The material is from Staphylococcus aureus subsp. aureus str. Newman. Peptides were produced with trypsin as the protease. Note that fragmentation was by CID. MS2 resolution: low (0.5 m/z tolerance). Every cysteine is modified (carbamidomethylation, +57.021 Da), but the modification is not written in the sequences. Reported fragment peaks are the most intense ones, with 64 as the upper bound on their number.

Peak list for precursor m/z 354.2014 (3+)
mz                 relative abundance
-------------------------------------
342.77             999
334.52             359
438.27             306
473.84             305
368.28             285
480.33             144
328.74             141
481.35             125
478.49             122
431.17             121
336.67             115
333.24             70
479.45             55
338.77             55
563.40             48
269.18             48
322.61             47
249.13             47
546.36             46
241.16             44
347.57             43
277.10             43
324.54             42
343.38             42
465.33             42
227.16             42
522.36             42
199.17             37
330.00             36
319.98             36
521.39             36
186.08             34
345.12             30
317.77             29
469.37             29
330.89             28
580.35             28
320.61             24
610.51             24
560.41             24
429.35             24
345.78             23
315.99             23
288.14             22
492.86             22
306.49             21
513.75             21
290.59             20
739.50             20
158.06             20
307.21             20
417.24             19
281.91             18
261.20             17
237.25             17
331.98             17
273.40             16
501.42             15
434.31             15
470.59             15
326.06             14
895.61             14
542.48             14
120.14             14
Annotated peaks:
269.18	y2
368.28	y3
241.16	y4^2
610.51	y5
739.50	y6
438.27	y7^2
473.84	y8^2
186.08	b2
580.35	b5
158.06	a2
Possible identities:
- NAK[+8.0142]EELVHI	0.99
Mods: a heavy SILAC label on K3
Formula: C40[13C]6H77N11[15N]2O15
Theoretical neutral mass: 1059.5804 Da
Matched intensity: 24%
Protein match: Uncharacterized protein (NWMN_1739, A0A0H3KDJ8)
Protein's organism: Staphylococcus aureus
Neutral mass: 1059.582 Da